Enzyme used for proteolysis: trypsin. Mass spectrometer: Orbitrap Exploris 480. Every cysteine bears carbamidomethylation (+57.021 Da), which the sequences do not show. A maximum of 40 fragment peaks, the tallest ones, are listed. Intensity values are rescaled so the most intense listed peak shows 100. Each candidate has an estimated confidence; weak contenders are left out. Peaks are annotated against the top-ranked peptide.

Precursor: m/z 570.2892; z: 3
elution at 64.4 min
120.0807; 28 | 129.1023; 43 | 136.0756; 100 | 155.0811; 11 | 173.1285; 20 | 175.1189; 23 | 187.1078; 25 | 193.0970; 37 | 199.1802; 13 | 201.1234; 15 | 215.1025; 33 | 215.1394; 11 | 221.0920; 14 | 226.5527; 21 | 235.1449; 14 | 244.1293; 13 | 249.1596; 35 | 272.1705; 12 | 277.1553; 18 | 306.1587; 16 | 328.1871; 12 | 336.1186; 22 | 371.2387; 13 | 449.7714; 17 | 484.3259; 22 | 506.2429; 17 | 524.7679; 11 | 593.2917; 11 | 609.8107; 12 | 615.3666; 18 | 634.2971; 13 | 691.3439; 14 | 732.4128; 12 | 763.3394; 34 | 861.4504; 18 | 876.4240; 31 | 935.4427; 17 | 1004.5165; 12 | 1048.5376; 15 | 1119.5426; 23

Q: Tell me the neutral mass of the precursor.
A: First m/z − 1.00728, then × 3: 1707.846 Da.

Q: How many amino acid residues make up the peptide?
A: The peptide is 14 residues long.

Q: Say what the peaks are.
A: 175.1189 y(1); 306.1587 y(2); 506.2429 y(4); 634.2971 y(5); 763.3394 y(6); 876.4240 y(7); 1004.5165 y(8); 1119.5426 y(9); 609.8107 y(10)++; 691.3439 y(11)++; 215.1025 b(2); 328.1871 b(3); 187.1078 a(2); 244.1293 int(DK); 249.1596 int(LY-CO); 277.1553 int(LY); 136.0756 Imm-Y

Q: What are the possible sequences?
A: VDLYVDKLEQAEMR, 99%

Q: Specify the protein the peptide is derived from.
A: Zn-dependent hydrolase, glyoxylase (Ferpe_0601, H9UB38), residues 148 to 161.

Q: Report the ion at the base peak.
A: The peak at m/z 136.0756 belongs to Imm-Y, i.e. the immonium ion of tyrosine.

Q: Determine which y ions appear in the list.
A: y1, y2, y4, y5, y6, y7, y8, y9, y10 and y11.